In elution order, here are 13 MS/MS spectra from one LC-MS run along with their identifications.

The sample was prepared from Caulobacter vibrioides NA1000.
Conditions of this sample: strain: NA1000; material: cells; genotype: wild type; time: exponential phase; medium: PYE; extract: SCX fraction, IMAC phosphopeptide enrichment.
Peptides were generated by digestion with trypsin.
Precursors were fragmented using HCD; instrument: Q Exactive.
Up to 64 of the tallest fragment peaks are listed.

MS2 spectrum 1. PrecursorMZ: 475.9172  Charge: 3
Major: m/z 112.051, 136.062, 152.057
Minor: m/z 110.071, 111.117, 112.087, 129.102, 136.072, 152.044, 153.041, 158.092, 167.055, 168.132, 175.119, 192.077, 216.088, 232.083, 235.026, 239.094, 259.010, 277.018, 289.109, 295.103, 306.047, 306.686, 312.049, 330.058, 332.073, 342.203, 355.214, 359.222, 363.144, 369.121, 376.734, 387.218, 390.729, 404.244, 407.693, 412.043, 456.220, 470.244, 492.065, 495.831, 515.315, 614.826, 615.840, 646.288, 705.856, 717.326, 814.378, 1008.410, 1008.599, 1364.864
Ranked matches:
  RMVKPPAGGNEGGR (90%)
Modified residues: none | Share of listed intensity explained: 15% | Stretches of unproven order: R1-V3, G8-G13
Peak identities: 112.087: imm(R-17); 158.092: y1-17; 175.119: y1; 306.686: b5^2; 355.214: b6^2; 359.222: a3; 387.218: b3; 390.729: b7^2; 407.693: y9^2; 456.220: y10^2; 470.244: parent-17^3; 515.315: b4; 646.288: y7; 717.326: y8; 814.378: y9

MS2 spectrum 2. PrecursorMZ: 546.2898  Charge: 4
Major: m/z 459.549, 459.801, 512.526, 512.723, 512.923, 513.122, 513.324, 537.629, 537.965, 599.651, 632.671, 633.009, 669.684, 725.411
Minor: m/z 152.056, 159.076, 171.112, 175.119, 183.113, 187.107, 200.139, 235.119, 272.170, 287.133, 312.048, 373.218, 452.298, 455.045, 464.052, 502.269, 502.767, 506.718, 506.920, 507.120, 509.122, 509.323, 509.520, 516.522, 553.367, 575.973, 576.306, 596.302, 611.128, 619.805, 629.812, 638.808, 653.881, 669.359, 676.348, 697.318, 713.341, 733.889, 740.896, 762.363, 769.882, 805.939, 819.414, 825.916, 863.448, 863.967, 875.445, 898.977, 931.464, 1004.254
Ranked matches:
  SAQVADLGGRYGDRHPELLK (90%)
Modified residues: none | Share of listed intensity explained: 25% | Stretches of unproven order: S1-A2, L7-K20
Peak identities: 159.076: b2; 287.133: b3; 537.629: y14^3; 537.965: y14^3 M+1; 575.973: y15^3; 576.306: y15^3 M+1; 599.651: y16^3; 632.671: y17^3; 633.009: y17^3 M+1; 740.896: y13-17^2; 805.939: y14^2; 863.448: y15^2; 898.977: y16^2

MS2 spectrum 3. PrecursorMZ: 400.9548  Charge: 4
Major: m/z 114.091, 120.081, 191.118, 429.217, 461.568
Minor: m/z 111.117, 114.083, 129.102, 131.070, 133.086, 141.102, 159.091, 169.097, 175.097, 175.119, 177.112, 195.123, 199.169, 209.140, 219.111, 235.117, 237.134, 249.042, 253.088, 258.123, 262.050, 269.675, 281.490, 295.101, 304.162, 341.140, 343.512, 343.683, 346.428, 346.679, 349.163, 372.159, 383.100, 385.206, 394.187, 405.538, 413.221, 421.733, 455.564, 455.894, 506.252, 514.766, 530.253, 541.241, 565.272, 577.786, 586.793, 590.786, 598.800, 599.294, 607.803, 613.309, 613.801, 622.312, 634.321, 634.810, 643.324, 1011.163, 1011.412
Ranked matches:
  AFPAWADRPREER (99%)
Modified residues: none | Share of listed intensity explained: 68% | Stretches of unproven order: A1-F2, A6-D7, P9-E11
Peak identities: 120.081: imm(F); 141.102: internal-PA-28; 159.091: imm(W); 169.097: internal-PA; 175.119: y1; 191.118: a2; 219.111: b2; 258.123: internal-AW; 281.490: y6^3; 304.162: y2; 343.512: y8^3; 343.683: y5^2; 346.428: y11^4; 346.679: y11^4 M+1; 405.538: y9^3; 413.221: y6-17^2; 421.733: y6^2; 429.217: y10^3; 461.568: y11^3; 506.252: y8-17^2; 514.766: y8^2; 541.241: internal-PAWAD; 598.800: y9-18^2; 599.294: y9-17^2; 607.803: y9^2; 634.321: y10-18^2; 634.810: y10-17^2; 643.324: y10^2

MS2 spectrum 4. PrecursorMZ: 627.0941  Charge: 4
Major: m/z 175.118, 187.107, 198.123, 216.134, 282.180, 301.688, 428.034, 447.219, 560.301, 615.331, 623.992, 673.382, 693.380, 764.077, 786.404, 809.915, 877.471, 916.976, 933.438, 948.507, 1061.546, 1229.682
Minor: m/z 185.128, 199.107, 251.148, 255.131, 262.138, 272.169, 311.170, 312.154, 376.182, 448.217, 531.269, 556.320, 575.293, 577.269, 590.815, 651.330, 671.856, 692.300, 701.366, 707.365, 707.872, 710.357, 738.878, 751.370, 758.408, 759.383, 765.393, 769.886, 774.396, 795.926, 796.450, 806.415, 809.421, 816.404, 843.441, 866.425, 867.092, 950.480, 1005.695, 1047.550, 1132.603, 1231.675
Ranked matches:
  SKPVNEHDQLKPALAGFIIANDK (99%)
Modified residues: none | Share of listed intensity explained: 47% | Stretches of unproven order: S1-K2, P3-V4, N5-K11, P12-L14, D22-K23
Peak identities: 185.128: internal-AL; 198.123: b2-18; 199.107: b2-17; 216.134: b2; 262.138: y2; 282.180: internal-PAL; 311.170: internal-PVN; 376.182: y3; 447.219: y4; 560.301: y5; 577.269: internal-PVNEH; 673.382: y6; 692.300: internal-PVNEHD; 764.077: y21^3; 774.396: b7-18; 806.415: b15-17^2; 843.441: b16^2; 877.471: y8; 916.976: b17^2; 948.507: y9; 1047.550: y19^2; 1229.682: y12

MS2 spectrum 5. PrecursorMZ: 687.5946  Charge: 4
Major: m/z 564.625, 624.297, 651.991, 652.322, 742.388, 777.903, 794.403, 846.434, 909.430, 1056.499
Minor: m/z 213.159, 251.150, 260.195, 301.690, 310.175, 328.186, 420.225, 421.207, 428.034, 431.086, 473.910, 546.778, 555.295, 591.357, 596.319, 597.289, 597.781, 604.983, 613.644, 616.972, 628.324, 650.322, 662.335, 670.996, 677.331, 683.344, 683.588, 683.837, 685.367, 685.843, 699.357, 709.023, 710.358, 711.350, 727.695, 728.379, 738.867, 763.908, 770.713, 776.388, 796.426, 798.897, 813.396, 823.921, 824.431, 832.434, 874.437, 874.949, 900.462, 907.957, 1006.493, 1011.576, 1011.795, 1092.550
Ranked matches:
  ITREVWDRNEAIAHFDGIGEQYK (99%)
Modified residues: none | Share of listed intensity explained: 66% | Stretches of unproven order: I1-D7, R8-E10, Y22-K23
Peak identities: 310.175: y2; 420.225: y3-18; 421.207: y3-17; 564.625: b14^3; 597.289: y10^2; 613.644: b15^3; 624.297: y5; 650.322: b10^2; 651.991: b16^3; 652.322: b16^3 M+1; 670.996: b17^3; 677.331: b11-17^2; 683.344: parent-17^4; 685.843: b11^2; 727.695: b19^3; 742.388: b12^2; 770.713: b20^3; 776.388: y7-18; 777.903: b13^2; 794.403: y7; 813.396: b21^3; 846.434: b14^2; 900.462: b7; 909.430: y8; 1056.499: y9

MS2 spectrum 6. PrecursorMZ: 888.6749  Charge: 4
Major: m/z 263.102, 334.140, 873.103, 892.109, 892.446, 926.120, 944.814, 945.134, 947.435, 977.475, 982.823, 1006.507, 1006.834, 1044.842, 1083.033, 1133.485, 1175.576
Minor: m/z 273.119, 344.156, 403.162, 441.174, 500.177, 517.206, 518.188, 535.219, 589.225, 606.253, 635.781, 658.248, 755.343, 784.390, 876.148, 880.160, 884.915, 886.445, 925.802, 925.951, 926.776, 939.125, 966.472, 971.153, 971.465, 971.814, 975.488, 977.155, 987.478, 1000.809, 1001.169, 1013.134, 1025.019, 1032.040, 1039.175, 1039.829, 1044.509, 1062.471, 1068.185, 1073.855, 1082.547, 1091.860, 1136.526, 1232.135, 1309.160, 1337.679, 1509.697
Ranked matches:
  FDASNANGTGPGLWDVVGRKPAAHADFNYSTGMK (99%)
Modified residues: none | Share of listed intensity explained: 62% | Stretches of unproven order: F1-D2, P11-G12, G18-K20, P21-A23, F27-K34
Peak identities: 263.102: b2; 273.119: internal-ASN; 334.140: b3; 344.156: internal-ASNA; 403.162: b4-18; 517.206: b5-18; 518.188: b5-17; 535.219: b5; 589.225: b6-17; 606.253: b6; 635.781: y11^2; 755.343: y14^2; 873.103: y24^3; 892.109: y25^3; 892.446: y25^3 M+1; 925.802: y26^3; 925.951: y17^2; 944.814: y27^3; 947.435: y8; 966.472: y18-18^2; 975.488: y18^2; 982.823: y28^3; 1006.507: y29^3; 1006.834: y29^3 M+1; 1025.019: y19^2; 1044.509: y30^3; 1044.842: y30^3 M+1; 1062.471: y9; 1082.547: y20^2; 1133.485: y10; 1175.576: y21^2; 1232.135: y22^2; 1309.160: y24^2; 1337.679: y25^2; 1509.697: y14

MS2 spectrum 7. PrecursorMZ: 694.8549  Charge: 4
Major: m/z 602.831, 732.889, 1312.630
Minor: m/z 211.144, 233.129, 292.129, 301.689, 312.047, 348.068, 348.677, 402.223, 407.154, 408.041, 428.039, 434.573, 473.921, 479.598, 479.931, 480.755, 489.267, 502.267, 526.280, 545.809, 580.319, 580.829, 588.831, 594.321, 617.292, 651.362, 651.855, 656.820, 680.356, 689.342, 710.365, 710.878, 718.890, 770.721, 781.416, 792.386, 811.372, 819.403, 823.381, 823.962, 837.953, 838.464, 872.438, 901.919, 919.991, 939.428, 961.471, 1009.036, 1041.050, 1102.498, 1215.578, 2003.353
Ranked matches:
  RVARPGPQDLNPYPIYQDPYNFR (90%)
Modified residues: none | Share of listed intensity explained: 73% | Stretches of unproven order: R1-D9, P19-R23
Peak identities: 211.144: internal-PI; 292.129: internal-YQ; 348.677: y5^2; 402.223: b11^3; 407.154: internal-YQD; 434.573: b12^3; 480.755: b9-17^2; 489.267: b9^2; 502.267: internal-PIYQ; 545.809: b10^2; 594.321: b11-17^2; 602.831: b11^2; 617.292: internal-PIYQD; 651.362: b12^2; 656.820: y10^2; 732.889: b13^2; 781.416: b14^2; 811.372: y6; 837.953: b15^2; 939.428: y7; 1102.498: y8; 1215.578: y9; 1312.630: y10

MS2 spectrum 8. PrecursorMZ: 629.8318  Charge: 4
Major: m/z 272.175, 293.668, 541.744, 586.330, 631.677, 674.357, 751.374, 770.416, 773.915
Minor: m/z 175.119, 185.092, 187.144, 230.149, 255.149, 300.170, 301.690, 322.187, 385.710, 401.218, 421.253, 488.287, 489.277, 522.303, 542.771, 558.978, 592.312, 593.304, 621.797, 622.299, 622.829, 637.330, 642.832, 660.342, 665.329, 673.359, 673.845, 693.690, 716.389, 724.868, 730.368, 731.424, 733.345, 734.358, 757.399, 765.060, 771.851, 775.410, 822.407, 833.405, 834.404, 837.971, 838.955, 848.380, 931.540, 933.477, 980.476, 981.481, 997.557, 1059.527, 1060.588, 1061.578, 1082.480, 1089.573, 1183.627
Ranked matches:
  WITPGIVDAHSHLGVYPSPGVSAR (90%)
Modified residues: none | Share of listed intensity explained: 32% | Stretches of unproven order: W1-I2, P4-L13, G14-V15, G20-A23
Peak identities: 175.119: y1; 272.175: a2; 293.668: y6^2; 300.170: b2; 385.710: y8^2; 401.218: b3; 489.277: y5; 586.330: y6; 673.359: y7; 770.416: y8; 933.477: y9; 1089.573: y11

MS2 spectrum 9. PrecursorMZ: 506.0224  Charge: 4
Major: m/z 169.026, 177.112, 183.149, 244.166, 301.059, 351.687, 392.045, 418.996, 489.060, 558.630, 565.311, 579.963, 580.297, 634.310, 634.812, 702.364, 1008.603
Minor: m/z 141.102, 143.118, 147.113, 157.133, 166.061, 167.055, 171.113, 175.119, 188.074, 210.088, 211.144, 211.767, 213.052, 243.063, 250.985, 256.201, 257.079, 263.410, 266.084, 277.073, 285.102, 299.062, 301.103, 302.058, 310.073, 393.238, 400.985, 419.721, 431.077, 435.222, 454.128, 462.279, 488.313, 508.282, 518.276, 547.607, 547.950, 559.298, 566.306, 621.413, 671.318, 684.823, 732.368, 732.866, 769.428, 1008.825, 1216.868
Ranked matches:
  LGIPLLM(ox)HDEALHGYVAR (90%)
Modified residues: oxidation on M7 | Share of listed intensity explained: 34% | Stretches of unproven order: L1-G2, L5-M7, H8-L12, Y15-A17
Peak identities: 143.118: a2; 171.113: b2; 175.119: y1; 256.201: a3; 351.687: y6^2; 435.222: y15^4; 508.282: y4; 547.607: y14^3; 559.298: b10-18^2; 565.311: y5; 579.963: y15^3; 580.297: y15^3 M+1; 634.310: y11^2; 634.812: y11^2 M+1; 702.364: y6

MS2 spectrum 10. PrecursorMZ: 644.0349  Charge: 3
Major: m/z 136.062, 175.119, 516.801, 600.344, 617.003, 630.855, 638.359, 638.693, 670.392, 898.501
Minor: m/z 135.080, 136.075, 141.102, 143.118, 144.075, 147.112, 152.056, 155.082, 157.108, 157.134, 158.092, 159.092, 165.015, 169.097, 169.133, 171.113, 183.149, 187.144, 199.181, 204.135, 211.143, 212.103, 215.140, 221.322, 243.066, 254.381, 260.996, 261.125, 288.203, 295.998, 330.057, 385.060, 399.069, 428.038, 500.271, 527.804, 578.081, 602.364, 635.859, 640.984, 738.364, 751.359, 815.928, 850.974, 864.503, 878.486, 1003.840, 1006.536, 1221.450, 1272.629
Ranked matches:
  RITLADLDRIYPAASVR (90%)
Modified residues: none | Share of listed intensity explained: 56% | Stretches of unproven order: R1-D6, L7-D8, I10-Y11, P12-V16
Peak identities: 136.075: imm(Y); 141.102: internal-PA-28; 157.108: y1-18; 158.092: y1-17; 169.097: internal-PA; 175.119: y1; 187.144: internal-IT-28; 215.140: internal-IT; 261.125: internal-YP; 516.801: y9^2; 527.804: b9^2; 600.344: y6; 630.855: y11^2; 638.359: parent-17^3; 638.693: parent-17^3 M+1; 670.392: b6; 878.486: b16^2; 898.501: b8

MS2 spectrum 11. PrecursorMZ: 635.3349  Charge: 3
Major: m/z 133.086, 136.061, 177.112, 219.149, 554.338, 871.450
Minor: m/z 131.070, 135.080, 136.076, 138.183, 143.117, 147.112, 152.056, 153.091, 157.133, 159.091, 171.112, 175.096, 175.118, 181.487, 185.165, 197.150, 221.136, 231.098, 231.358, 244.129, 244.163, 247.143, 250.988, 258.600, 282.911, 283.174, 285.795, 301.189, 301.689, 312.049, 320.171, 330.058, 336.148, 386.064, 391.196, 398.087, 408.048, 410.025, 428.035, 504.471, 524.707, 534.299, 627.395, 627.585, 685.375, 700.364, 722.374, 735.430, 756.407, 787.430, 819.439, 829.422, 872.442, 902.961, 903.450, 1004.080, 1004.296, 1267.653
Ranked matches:
  VFFDKPWIDAMPRPGK (99%)
Modified residues: none | Share of listed intensity explained: 31% | Stretches of unproven order: F3-K5, P6-I8, P12-R13, P14-G15
Peak identities: 147.112: y1; 159.091: imm(W); 219.149: a2; 247.143: b2; 283.174: y3-18; 301.189: y3; 391.196: internal-FDK; 554.338: y5; 685.375: y6; 756.407: y7; 829.422: y14^2; 871.450: y8; 902.961: y15^2; 903.450: b7-17; 1267.653: y11

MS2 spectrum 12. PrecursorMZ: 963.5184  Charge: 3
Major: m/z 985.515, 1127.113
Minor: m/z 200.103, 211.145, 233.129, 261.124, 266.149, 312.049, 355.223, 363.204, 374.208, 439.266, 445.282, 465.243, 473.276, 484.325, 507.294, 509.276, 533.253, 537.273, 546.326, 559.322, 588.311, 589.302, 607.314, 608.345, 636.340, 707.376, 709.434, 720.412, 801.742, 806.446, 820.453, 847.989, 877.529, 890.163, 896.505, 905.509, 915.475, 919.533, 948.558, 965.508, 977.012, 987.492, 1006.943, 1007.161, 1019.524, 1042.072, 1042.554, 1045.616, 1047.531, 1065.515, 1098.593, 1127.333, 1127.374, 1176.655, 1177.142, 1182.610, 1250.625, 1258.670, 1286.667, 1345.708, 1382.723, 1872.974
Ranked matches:
  YPIYVGLLPPAAQAALGKPHQDGVGAER (90%)
Modified residues: none | Share of listed intensity explained: 53% | Stretches of unproven order: Y1-P2, P10-L16, G17-K18, P19-D22, V24-R28
Peak identities: 200.103: internal-AQ; 211.145: internal-PI; 233.129: a2; 261.124: b2; 266.149: y5^2; 374.208: b3; 473.276: internal-PIYV; 509.276: a4; 533.253: y10^2; 537.273: b4; 588.311: y6; 608.345: a5; 636.340: b5; 806.446: b7; 919.533: b8; 977.012: y20-17^2; 985.515: y20^2; 1042.072: y21^2; 1065.515: y10; 1098.593: y22^2; 1127.113: y23^2; 1176.655: y24^2; 1250.625: y12; 1345.708: y13-18; 1872.974: y19

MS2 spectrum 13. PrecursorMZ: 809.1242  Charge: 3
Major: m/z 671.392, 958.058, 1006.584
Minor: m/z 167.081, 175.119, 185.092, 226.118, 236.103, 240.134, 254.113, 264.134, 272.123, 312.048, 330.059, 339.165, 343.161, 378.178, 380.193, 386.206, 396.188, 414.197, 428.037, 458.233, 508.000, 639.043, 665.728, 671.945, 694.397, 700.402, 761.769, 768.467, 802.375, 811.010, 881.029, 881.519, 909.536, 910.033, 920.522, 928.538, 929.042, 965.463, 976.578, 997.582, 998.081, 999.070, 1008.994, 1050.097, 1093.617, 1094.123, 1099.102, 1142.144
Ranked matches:
  AAPSSPPGPQPLTLLGLTLRPGER (90%)
Modified residues: none | Share of listed intensity explained: 60% | Stretches of unproven order: P9-Q10, P11-R20, P21-E23
Peak identities: 167.081: internal-PS-18; 175.119: y1; 185.092: internal-PS; 226.118: internal-PQ; 240.134: b3; 254.113: internal-PSS-18; 272.123: internal-PSS; 339.165: internal-SPPG; 343.161: internal-APSS; 380.193: internal-PGPQ; 386.206: a5; 396.188: b5-18; 414.197: b5; 458.233: y4; 761.769: y22^3; 768.467: y14^2; 881.029: y16^2; 909.536: y17^2; 910.033: y17^2 M+1; 958.058: y18^2; 997.582: y19-18^2; 998.081: y19-17^2; 1006.584: y19^2; 1050.097: y20^2; 1093.617: y21^2; 1094.123: y21^2 M+1; 1142.144: y22^2